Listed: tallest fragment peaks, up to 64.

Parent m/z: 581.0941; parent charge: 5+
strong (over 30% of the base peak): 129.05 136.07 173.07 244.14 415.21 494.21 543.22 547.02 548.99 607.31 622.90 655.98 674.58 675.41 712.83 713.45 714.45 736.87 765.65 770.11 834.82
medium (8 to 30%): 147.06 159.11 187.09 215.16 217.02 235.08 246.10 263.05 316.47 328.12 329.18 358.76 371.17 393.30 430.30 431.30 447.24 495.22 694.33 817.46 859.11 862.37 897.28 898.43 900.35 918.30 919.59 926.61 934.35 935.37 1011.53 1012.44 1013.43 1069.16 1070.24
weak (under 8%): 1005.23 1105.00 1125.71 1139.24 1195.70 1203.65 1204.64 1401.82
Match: IGQDYKGRVSVPTHPDDVGDASLTM[Oxidation]VK
Chance of being right: 99%
Alternatives: n/a
Modifications: oxidation on M25 | Monoisotopic mass: 2900.4338 Da | Precursor error: +0.1 ppm | Cleavages seen: 13 of 26 | Precursor neutral mass: 2900.434 Da | Stretches of unproven order: I1-R8, V9-V11, P12-T13, P15-D17, V18-G19
Fragment annotation:
129.05 y(1)-H2O
136.07 imm. Y
147.06 y(1)
246.10 y(2)
393.30 y(3)
494.21 y(4)
495.22 y(4) iso1
607.31 y(5)
622.90 b(17) 3+
655.98 b(18) 3+ or y(19)-H2O 3+
694.33 y(6)
736.87 b(21) 3+
765.65 b(22) 3+
770.11 b(14) 2+
862.37 y(8)-H2O
900.35 b(8)-H2O
918.30 b(8)
1011.53 b(19) 2+
1069.16 b(20) 2+
1105.00 b(21) 2+
1139.24 b(22)-H2O 2+
1195.70 b(23)-H2O 2+
1203.65 b(11)
1204.64 b(23) 2+
1401.82 b(13)

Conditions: Origin (species): Mus musculus. Conditions of this sample: strain: Swiss; material: brain synaptic membrane fraction; time: postnatal day 15; extract: co-immunoprecipitation, on-bead tryptic digest. For digestion, trypsin was used. Instrument: Orbitrap Fusion (fragmentation by HCD). Fragment m/z values are accurate only to about 0.5.